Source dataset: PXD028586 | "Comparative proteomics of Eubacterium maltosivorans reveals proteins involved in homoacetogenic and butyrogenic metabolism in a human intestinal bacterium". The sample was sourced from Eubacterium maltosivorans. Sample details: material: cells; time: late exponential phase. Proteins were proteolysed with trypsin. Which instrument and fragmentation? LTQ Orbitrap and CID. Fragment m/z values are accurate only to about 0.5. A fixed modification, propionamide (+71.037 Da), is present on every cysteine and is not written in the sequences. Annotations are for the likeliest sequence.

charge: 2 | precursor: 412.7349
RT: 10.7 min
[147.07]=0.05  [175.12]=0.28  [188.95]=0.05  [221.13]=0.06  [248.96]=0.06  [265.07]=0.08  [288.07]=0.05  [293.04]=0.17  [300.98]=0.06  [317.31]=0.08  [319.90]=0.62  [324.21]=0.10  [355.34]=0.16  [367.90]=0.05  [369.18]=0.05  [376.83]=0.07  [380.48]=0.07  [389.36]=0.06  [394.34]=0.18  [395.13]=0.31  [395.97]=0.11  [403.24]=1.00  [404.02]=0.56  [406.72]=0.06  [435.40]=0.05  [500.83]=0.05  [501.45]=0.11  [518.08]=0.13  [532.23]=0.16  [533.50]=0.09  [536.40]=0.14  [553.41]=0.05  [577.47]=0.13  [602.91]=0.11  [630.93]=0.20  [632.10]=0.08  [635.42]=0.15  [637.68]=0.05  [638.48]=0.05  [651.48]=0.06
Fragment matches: y1 at 147.07, y3 at 317.31, y6 2+ at 319.90, b3 at 324.21, y7 2+ at 355.34, b4 at 395.13, b4 M+1 at 395.97, p-H2O 2+ at 403.24, y5 at 501.45
Top candidate: DAHAIIGK, confident
Modifications: none; Chemical formula: C36H61N11O11; Precursor error: +0.1 ppm; Explained intensity: 43%; Backbone bonds with an ion: 6 of 7; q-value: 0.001; Source protein: Argininosuccinate lyase (argH, A0A4P9C4N4)